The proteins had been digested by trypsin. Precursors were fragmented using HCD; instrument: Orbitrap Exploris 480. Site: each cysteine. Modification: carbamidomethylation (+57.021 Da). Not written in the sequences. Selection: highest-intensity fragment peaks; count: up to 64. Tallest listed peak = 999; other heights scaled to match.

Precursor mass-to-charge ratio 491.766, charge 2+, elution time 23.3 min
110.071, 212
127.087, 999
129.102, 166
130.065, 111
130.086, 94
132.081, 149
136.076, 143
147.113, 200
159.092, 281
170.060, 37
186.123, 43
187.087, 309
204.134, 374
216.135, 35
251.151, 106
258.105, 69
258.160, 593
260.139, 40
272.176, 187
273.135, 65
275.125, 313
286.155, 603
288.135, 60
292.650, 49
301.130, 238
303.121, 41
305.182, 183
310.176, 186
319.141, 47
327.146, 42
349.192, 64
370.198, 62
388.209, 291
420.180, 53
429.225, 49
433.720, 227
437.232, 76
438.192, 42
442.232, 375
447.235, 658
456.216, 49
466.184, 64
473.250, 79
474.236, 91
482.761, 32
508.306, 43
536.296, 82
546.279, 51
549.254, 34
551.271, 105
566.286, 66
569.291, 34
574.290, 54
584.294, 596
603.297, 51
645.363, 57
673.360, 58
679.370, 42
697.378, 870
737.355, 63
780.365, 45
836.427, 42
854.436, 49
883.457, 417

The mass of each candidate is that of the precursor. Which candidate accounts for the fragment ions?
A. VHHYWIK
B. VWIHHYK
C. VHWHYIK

Select B (VWIHHYK). Matches (b and y ions) = 4 for A, 13 for B and 4 for C.

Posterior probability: 99%
What each peak is: 697.378 = y5+, 447.235 = y3+, 286.155 = b2+, 584.294 = y4+, 258.160 = a2+, 883.457 = y6+, 442.232 = y6++, 275.125 = internal HH, 388.209 = internal IHH, 159.092 = W immonium, 301.130 = internal HY, 433.720 = y6-NH3++, 110.071 = H immonium, 147.113 = y1+, 310.176 = y2+, 129.102 = y1-H2O+, 136.076 = Y immonium, 251.151 = internal IH, 551.271 = internal IHHY, 130.086 = y1-NH3+, 536.296 = b4+, 437.232 = internal WIH, 566.286 = y4-H2O+, 273.135 = internal HY-CO, 349.192 = y5++, 673.360 = b5+, 645.363 = a5+, 574.290 = internal WIHH, 429.225 = y3-H2O+, 292.650 = y4++, 508.306 = a4+, 438.192 = internal HHY, 836.427 = b6+, 482.761 = prec-H2O++